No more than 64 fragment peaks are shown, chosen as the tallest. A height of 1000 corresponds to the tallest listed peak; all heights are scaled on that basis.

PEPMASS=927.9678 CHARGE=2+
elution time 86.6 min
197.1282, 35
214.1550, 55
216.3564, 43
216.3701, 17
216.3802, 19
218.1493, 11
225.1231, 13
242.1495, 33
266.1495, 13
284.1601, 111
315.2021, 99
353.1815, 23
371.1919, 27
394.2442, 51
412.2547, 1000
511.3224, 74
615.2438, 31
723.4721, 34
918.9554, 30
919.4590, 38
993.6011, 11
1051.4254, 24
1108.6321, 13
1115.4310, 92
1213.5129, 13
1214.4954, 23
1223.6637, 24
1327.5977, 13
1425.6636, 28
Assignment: QLDNM(ox)DDGNVIIVPPAK (0.85); something unlisted (0.15)
Calculated mass: 1853.9193 Da
Error: +0.9 ppm
Bonds covered: 5 of 16
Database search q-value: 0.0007
Neutral mass: 1853.921 Da
Order not fixed by the main ion series: Q1-L2, D3-I12, A16-K17
Marked peaks: VP internal = 197.1282, a2 = 214.1550, y2 = 218.1493, b2-17 = 225.1231, b2 = 242.1495, PPA internal = 266.1495, y3 = 315.2021, y4-18 = 394.2442, y4 = 412.2547, y5 = 511.3224, precursor-18(2+) = 918.9554, precursor-17(2+) = 919.4590, b11-18 = 1213.5129, b11-17 = 1214.4954, b13-18 = 1425.6636

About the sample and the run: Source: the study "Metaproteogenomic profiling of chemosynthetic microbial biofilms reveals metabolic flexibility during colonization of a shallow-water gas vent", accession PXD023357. Recorded for this sample: organism: microbial mat metagenome (Epsilon- and Gammaproteobacteria); material: filamentous microbial biofilm; setting: shallow-water marine gas vent, about 3 m depth; extract: total protein, Laemmli buffer and urea, in-gel trypsin digest; method: label-free nanoLC-MS/MS, C18, Q Exactive HF, data-dependent acquisition. Proteins were cut into peptides with trypsin.